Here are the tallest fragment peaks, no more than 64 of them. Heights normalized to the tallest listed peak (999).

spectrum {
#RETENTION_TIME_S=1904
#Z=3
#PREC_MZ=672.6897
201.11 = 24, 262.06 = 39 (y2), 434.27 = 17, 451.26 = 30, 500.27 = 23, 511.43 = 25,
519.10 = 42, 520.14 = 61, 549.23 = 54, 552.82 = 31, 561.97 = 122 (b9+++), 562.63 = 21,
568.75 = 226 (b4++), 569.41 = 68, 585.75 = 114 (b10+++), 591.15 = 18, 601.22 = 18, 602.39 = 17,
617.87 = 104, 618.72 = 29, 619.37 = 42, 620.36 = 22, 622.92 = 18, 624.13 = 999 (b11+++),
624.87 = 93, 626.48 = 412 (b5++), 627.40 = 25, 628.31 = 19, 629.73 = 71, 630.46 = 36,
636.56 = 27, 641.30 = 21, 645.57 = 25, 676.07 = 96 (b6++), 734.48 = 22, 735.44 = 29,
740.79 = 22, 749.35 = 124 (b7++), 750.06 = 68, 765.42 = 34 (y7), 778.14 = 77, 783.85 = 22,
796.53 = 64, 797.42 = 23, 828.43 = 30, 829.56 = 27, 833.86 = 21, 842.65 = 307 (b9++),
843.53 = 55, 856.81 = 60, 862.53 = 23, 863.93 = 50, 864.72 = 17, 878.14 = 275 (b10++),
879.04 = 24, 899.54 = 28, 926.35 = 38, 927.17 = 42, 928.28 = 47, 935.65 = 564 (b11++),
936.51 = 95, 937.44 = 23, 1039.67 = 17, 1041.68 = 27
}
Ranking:
1. [iTRAQ8plex]-RK[iTRAQ8plex]QN[Deamidated]DVFGEADQ (0.95)
Modifications: an iTRAQ 8-plex tag on the N-terminus, an iTRAQ 8-plex tag on K2 and deamidation on N4 | Error: -3.0 ppm | Matched intensity: 63% | Source protein: Rab GDP dissociation inhibitor alpha (Gdi1, P50398) | Residues: 436-447 | Neutral mass: 2015.047 Da

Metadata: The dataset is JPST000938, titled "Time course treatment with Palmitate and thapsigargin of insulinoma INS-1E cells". Origin (species): Rattus rattus. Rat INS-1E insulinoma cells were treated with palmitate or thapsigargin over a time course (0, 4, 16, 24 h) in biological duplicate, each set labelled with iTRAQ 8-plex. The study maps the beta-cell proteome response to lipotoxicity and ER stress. The sample: material: INS-1E insulinoma cells; strain: INS-1E. The proteins were cleaved with trypsin. Measured on LTQ Orbitrap Velos (CID). Fragment m/z values are accurate only to about 0.5.